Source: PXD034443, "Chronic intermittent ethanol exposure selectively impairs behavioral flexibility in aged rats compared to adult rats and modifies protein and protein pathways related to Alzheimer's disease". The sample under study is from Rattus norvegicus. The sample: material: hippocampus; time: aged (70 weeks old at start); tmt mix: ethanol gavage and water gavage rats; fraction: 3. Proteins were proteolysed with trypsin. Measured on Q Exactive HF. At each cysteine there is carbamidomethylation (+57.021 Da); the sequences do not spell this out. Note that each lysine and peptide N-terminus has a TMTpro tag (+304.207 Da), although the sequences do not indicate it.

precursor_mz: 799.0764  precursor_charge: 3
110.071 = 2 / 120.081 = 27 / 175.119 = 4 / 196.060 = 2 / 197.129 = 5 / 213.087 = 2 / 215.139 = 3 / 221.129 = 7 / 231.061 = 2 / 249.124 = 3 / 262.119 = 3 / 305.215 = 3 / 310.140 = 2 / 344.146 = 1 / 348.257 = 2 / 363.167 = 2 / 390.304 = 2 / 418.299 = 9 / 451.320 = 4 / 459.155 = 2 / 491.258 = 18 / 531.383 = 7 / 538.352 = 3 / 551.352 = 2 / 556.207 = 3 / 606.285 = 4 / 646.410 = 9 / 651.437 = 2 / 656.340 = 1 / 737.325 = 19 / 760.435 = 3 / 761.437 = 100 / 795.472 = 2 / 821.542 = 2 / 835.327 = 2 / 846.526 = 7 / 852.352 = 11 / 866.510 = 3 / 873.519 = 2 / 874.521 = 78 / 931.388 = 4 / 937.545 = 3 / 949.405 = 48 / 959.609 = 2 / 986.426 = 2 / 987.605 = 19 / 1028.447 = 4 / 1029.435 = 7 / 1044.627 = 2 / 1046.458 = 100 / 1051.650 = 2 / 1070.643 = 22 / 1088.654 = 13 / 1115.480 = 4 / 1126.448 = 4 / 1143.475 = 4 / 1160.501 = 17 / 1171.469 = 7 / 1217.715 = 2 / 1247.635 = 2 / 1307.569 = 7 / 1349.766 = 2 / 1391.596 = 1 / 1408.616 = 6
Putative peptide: LLDDIITFNPPDMDSQTR 99%
Modified residues: only the fixed ones
Elemental formula: C98[13C]7H168N24[15N]2O35S
Calculated mass: 2394.2062 Da
Error: +0.5 ppm
Explained intensity: 91%
Cleavages seen: 15 of 17
Source protein: Ectopic P-granules 5 autophagy tethering factor (Epg5, A0A0G2JZ84)
Residues: 2241-2258
Species: Rattus norvegicus
Peak identities:
110.071 = 2 = unknown / 120.081 = 27 = imm F / 175.119 = 4 = y(1) / 196.060 = 2 = unknown / 197.129 = 5 = internal IT-H2O / 213.087 = 2 = internal PD / 215.139 = 3 = internal IT / 221.129 = 7 = internal TF-CO / 231.061 = 2 = internal DD / 249.124 = 3 = internal TF / 262.119 = 3 = internal FN / 305.215 = 3 = tag ion / 310.140 = 2 = internal PPD / 344.146 = 1 = internal LDD / 348.257 = 2 = unknown / 363.167 = 2 = internal TFN / 390.304 = 2 = a(1) / 418.299 = 9 = b(1) / 451.320 = 4 = unknown / 459.155 = 2 = internal PDMD / 491.258 = 18 = y(4) / 531.383 = 7 = b(2) / 538.352 = 3 = unknown / 551.352 = 2 = unknown / 556.207 = 3 = internal PPDMD / 606.285 = 4 = y(5) / 646.410 = 9 = b(3) / 651.437 = 2 = unknown / 656.340 = 1 = unknown / 737.325 = 19 = y(6) / 760.435 = 3 = unknown / 761.437 = 100 = b(4) / 795.472 = 2 = unknown / 821.542 = 2 = unknown / 835.327 = 2 = y(7)-NH3 / 846.526 = 7 = a(5) / 852.352 = 11 = y(7) / 866.510 = 3 = unknown / 873.519 = 2 = unknown / 874.521 = 78 = b(5) / 931.388 = 4 = y(8)-H2O / 937.545 = 3 = unknown / 949.405 = 48 = y(8) / 959.609 = 2 = a(6) / 986.426 = 2 = unknown / 987.605 = 19 = b(6) / 1028.447 = 4 = y(9)-H2O / 1029.435 = 7 = y(9)-NH3 / 1044.627 = 2 = unknown / 1046.458 = 100 = y(9) / 1051.650 = 2 = unknown / 1070.643 = 22 = b(7)-H2O / 1088.654 = 13 = b(7) / 1115.480 = 4 = unknown / 1126.448 = 4 = unknown / 1143.475 = 4 = y(10)-NH3 / 1160.501 = 17 = y(10) / 1171.469 = 7 = unknown / 1217.715 = 2 = b(8)-H2O / 1247.635 = 2 = unknown / 1307.569 = 7 = y(11) / 1349.766 = 2 = b(9) / 1391.596 = 1 = y(12)-NH3 / 1408.616 = 6 = y(12)